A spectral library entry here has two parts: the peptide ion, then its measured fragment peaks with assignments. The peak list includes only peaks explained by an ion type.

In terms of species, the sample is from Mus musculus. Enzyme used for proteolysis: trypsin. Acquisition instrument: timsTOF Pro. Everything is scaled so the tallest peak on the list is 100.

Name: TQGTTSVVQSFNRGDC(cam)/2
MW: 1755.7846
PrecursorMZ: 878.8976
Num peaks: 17
230.112 3 b2
370.166 2 b4-H2O
621.233 2 y5
657.318 7 b7-H2O
675.325 6 b7
756.384 5 b8-H2O
768.307 8 y6
774.393 5 b8
855.341 11 y7
965.388 2 y8-H2O
983.387 18 y8
1082.462 9 y9
1268.569 2 y11
1369.606 4 y12
1527.674 4 y14
1578.751 8 b15
1756.787 100 prec
How sure: near certain